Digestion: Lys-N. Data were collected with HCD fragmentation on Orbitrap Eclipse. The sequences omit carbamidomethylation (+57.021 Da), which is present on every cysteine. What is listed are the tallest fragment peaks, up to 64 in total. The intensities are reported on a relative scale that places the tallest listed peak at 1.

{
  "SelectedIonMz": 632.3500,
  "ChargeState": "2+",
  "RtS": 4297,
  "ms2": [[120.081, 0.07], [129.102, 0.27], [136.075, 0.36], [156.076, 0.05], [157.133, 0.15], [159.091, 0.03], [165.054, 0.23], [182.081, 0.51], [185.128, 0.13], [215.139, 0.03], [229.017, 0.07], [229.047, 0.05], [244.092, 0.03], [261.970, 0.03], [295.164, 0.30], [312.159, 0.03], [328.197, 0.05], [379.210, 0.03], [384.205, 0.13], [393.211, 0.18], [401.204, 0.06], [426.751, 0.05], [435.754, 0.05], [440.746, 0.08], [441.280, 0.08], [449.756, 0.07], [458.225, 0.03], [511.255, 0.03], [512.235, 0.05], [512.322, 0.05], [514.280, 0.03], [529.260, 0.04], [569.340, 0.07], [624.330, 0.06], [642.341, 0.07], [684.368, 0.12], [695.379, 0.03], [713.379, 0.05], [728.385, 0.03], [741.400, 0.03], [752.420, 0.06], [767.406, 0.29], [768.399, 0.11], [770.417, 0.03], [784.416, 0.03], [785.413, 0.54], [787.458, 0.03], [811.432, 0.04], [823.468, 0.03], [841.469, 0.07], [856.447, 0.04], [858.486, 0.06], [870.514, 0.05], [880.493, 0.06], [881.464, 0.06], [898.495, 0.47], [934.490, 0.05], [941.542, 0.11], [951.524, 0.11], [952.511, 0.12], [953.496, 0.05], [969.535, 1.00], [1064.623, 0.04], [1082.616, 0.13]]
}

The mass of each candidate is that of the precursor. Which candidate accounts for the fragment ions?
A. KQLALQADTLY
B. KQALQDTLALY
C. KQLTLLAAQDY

Option: B; peptide: KQALQDTLALY. Number of matched b and y ions: 5 for A, 12 for B and 2 for C.

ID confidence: very high, 99%
Annotation:
969.535	b_9
785.413	b_7
182.081	y_1
898.495	b_8
136.075	immonium Y
295.164	y_2
767.406	b_7-H2O
393.211	b_7^2+
157.133	internal AL-CO
1082.616	b_10
185.128	internal AL
384.205	b_7-H2O^2+
952.511	b_9-NH3
684.368	b_6
941.542	a_9
951.524	b_9-H2O
441.280	b_4
440.746	b_8-H2O^2+
569.340	b_5
449.756	b_8^2+
880.493	b_8-H2O
401.204	internal DTLA
881.464	b_8-NH3
328.197	b_3
458.225	internal LQDT
244.092	internal QD
215.139	internal TL